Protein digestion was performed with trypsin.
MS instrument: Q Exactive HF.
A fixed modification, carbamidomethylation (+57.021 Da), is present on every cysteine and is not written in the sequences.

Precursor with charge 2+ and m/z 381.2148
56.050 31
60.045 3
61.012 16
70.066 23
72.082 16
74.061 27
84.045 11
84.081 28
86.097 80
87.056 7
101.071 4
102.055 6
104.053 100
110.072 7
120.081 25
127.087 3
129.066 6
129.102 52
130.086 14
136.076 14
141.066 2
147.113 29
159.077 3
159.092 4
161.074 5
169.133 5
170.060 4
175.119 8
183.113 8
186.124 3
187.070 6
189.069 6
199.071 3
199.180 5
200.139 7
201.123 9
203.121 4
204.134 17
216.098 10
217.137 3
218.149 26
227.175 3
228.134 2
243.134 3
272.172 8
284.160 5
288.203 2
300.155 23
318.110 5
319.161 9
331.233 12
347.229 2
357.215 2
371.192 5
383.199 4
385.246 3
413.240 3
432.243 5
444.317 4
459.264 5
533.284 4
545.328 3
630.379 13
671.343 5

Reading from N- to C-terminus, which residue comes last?
K, lysine.

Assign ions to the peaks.
84.045: imm. E-H2O; 84.081: imm. K-NH3; 86.097: imm. L/I; 102.055: imm. E; 104.053: imm. M; 129.102: y1-H2O; 130.086: y1-NH3; 147.113: y1; 161.074: a2; 189.069: b2; 200.139: y2-H2O; 201.123: y2-NH3; 218.149: y2; 300.155: internal-GEI; 318.110: b3; 331.233: y3; 413.240: internal-GEII; 444.317: y4; 630.379: y6

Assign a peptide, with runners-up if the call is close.
MGEIIAK
Confidence: 99%

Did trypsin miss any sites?
Missed cleavages: none.

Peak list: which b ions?
b2 and b3.

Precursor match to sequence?
With a calculated m/z of 381.2149, the error comes to -0.3 ppm.